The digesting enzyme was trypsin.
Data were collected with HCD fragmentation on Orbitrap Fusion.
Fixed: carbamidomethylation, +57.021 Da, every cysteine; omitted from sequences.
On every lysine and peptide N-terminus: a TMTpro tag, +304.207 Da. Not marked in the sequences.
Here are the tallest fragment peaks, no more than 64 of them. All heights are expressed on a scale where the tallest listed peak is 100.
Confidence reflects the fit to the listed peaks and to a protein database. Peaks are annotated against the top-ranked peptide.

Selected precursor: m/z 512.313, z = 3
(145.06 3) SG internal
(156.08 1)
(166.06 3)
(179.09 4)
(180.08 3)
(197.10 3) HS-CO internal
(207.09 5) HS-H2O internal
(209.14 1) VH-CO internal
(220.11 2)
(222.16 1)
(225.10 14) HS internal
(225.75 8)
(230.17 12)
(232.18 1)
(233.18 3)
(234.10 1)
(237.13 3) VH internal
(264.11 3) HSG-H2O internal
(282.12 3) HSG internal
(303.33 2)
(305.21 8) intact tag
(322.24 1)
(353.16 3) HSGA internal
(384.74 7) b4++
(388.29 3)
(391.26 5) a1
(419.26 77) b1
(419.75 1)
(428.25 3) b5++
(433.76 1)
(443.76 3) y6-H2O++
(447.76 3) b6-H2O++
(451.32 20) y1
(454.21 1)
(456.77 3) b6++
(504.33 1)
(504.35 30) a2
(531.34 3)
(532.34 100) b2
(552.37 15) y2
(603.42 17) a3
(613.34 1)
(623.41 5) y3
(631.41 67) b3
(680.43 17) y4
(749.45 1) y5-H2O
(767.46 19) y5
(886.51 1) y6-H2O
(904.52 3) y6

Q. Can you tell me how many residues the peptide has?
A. Peptide length = 9 residues.

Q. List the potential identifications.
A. NLVHSGATK
Estimated confidence: confident, 99%

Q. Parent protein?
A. Bleomycin hydrolase (Blmh, P70645), residues 194 to 202.

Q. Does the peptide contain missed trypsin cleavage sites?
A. It has none.

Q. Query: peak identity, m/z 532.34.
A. The peak at m/z 532.34 belongs to b2, i.e. the first 2 residues (NL), charge 1+.

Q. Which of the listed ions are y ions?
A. y1, y2, y3, y4, y5 and y6.